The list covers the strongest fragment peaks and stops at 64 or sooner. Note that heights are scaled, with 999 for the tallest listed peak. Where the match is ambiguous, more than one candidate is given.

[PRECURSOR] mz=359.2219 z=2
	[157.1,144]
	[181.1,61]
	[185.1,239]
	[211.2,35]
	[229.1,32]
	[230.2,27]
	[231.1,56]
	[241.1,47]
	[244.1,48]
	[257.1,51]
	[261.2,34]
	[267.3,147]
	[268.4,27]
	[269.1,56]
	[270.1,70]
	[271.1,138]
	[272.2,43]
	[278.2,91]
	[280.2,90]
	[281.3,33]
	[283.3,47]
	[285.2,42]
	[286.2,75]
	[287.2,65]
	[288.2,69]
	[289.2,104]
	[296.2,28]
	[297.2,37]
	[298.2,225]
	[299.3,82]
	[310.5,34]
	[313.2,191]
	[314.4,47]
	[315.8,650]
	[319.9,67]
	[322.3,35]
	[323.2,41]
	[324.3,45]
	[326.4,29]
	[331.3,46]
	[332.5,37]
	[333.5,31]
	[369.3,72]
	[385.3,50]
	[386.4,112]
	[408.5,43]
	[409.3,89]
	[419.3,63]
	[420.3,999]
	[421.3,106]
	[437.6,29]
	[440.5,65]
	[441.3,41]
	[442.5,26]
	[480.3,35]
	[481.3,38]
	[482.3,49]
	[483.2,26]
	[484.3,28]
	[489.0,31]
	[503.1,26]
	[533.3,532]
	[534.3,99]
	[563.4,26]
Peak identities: 420.3 = y4; 315.8 = y6++; 533.3 = y5; 185.1 = b2; 298.2 = b3; 267.3 = y5++; 157.1 = a2; 421.3 = y4 M+1; 534.3 = y5 M+1; 278.2 = y2; 280.2 = b3-H2O; 369.3 = b4; 181.1 = y1; 261.2 = y2-NH3
Likeliest peptide: SPLAAPR[+6.0201]
Conf.: 99%
Other candidates: none
Mods: a heavy SILAC label on R7 | Formula: C25[13C]6H54N10O9 | Share of listed intensity explained: 57% | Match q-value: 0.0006

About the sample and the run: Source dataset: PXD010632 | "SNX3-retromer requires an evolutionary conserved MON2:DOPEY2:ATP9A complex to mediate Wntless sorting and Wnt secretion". This one is from Homo sapiens. The sample: strain: RPE-1; material: cell lysate; extract: GFP nanotrap immunoprecipitation; silac channels: GFP (light), GFP-SNX3 (medium), GFP-SNX12 (heavy). Digestion enzyme: trypsin. The peptide ions were fragmented by CID; the mass spectrometer was LTQ Orbitrap Velos. Low-resolution MS/MS; allow 0.5 m/z on fragment masses.